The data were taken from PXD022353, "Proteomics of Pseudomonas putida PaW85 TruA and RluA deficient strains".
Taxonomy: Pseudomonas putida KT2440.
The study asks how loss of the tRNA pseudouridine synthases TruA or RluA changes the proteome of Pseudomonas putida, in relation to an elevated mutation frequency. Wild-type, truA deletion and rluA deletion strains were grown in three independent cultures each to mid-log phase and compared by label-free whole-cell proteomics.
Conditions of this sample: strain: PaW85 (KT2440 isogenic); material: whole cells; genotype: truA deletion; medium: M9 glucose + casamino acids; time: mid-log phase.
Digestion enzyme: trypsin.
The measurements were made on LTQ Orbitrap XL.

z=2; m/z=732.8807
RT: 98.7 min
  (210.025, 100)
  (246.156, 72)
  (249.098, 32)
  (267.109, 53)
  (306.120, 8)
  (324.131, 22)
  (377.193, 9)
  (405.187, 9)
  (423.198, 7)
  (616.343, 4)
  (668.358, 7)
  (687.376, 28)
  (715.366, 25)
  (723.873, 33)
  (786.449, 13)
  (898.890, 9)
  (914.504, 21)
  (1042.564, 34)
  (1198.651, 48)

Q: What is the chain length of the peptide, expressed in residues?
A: Peptide length = 14 residues.

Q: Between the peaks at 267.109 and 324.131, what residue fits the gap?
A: The spacing of 57.022 matches glycine (G), whose residue mass is 57.021.

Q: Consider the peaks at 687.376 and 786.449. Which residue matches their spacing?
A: The match is valine (V): gap 99.073, residue mass 99.068.

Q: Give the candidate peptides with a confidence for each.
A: EHGVQQVAAAIDAR
Estimated confidence: 99%

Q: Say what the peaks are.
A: y_2 at 246.156; b_2-H2O at 249.098; b_2 at 267.109; b_3-H2O at 306.120; b_3 at 324.131; b_4-H2O at 405.187; b_4 at 423.198; y_6 at 616.343; y_13 2+ at 668.358; y_7 at 687.376; prec-H2O 2+ at 723.873; y_8 at 786.449; y_9 at 914.504; y_10 at 1042.564; y_12 at 1198.651

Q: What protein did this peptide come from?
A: tRNA threonylcarbamoyladenosine biosynthesis protein TsaB (tsaB, Q88MR3), residues 106 to 119.